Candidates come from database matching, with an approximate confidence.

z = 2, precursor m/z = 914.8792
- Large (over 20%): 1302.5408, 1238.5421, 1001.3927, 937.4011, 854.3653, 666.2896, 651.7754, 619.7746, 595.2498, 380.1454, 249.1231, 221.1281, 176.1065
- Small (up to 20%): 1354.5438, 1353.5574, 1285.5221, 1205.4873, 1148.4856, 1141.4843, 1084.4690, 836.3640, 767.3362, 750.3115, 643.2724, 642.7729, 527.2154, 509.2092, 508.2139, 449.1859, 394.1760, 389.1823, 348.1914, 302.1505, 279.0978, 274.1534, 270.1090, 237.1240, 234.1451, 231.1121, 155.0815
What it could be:
  FTYDPGFM[Oxidation]STASC[Carbamidomethyl]NSK | 99%
Modifications: oxidation on M8 and carbamidomethylation on C13
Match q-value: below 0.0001
Taxon: Cupriavidus metallidurans
Precursor neutral mass: 1827.744 Da
Stretches of unproven order: F1-T2, Y3-D4, S15-K16
Labelled peaks: 234.1451 = y2, 348.1914 = y3, 508.2139 = y4, 595.2498 = y5, 666.2896 = y6, 767.3362 = y7, 854.3653 = y8, 1001.3927 = y9, 1148.4856 = y10, 1205.4873 = y11, 1302.5408 = y12, 651.7754 = y12++, 249.1231 = b2, 527.2154 = b4, 750.3115 = y7-NH3, 836.3640 = y8-H2O, 937.4011 = y9-CH4SO, 1084.4690 = y10-CH4SO, 1238.5421 = y12-CH4SO, 1285.5221 = y12-NH3, 619.7746 = y12-CH4SO++, 642.7729 = y12-H2O++, 643.2724 = y12-NH3++, 231.1121 = b2-H2O, 394.1760 = b3-H2O, 509.2092 = b4-H2O, 221.1281 = a2, 155.0815 = internal PG, 270.1090 = internal DPG, 279.0978 = internal YD, 302.1505 = internal PGF, 380.1454 = internal TYD, 449.1859 = internal PGFM[Oxidation]

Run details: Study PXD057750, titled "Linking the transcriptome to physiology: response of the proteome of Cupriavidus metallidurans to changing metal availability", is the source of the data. organism=Cupriavidus metallidurans CH34. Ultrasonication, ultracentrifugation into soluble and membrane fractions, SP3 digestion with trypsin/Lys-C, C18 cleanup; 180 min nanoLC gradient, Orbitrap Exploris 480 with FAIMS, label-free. Sample conditions: medium: Tris-buffered mineral salt medium with sodium gluconate. For digestion, trypsin was used. Setup: Orbitrap Exploris 480, HCD.